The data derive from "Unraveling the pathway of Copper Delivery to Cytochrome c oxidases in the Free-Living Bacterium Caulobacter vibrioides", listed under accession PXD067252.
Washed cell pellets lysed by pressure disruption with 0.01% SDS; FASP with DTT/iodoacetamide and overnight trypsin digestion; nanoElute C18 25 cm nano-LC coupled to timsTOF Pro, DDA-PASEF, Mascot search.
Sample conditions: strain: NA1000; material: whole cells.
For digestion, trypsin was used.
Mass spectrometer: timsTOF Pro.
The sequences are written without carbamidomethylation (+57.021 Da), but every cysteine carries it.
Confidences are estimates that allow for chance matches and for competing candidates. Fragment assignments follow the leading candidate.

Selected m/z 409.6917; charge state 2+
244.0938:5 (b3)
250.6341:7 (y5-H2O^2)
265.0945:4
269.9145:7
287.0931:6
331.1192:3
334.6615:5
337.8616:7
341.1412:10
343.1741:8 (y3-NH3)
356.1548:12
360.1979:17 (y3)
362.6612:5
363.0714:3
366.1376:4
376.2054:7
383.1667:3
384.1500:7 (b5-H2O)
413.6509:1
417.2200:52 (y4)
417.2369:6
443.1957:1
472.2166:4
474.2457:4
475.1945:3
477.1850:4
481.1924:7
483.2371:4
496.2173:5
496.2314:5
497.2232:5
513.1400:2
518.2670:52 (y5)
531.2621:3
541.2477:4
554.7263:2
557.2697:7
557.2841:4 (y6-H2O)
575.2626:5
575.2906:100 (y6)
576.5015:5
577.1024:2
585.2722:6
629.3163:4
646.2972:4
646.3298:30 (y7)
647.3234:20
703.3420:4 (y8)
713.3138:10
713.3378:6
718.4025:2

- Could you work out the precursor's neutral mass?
  The calculation (m/z − 1.00728) × 2 returns 817.369 Da.

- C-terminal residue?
  That is arginine (R).

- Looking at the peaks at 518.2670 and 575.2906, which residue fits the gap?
  Gap 57.0236: glycine (G), residue mass 57.0215.

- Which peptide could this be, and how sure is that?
  DGAGTGNAR (confidence 0.99)

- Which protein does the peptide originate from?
  Large ribosomal subunit protein bL25 (rplY, B8GZU9), residues 12 to 20.

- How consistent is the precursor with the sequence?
  Theoretical m/z = 409.6912, thus error = +1.2 ppm.